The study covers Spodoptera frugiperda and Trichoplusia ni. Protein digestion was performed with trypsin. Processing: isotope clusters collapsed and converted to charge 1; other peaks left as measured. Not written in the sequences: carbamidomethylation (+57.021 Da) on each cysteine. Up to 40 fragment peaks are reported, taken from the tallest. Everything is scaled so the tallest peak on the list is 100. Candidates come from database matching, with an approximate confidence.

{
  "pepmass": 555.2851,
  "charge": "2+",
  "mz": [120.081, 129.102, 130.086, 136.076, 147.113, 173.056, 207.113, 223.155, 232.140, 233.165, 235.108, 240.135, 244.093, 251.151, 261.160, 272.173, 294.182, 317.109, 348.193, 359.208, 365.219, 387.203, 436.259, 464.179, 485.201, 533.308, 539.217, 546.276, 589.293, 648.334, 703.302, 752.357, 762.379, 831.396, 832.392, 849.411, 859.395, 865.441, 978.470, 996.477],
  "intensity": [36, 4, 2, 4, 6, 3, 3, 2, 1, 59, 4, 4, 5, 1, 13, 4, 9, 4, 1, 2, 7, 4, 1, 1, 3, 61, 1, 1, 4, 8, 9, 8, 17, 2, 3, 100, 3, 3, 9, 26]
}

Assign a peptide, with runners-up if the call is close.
{"LFSNDPAAFK": 0.99}

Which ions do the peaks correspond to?
120.081 is immonium F, 129.102 is y1-H2O, 130.086 is y1-NH3, 147.113 is y1, 207.113 is int(FS-CO), 233.165 is a2, 235.108 is int(FS), 240.135 is int(PAA), 261.160 is b2, 294.182 is y2, 317.109 is int(SND), 348.193 is b3, 365.219 is y3, 387.203 is int(PAAF), 436.259 is y4, 464.179 is int(FSND), 533.308 is y5, 546.276 is parent-H2O^2, 648.334 is y6, 762.379 is y7, 831.396 is y8-H2O, 832.392 is y8-NH3, 849.411 is y8, 978.470 is y9-H2O, 996.477 is y9

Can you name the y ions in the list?
y1, y2, y3, y4, y5, y6, y7, y8 and y9.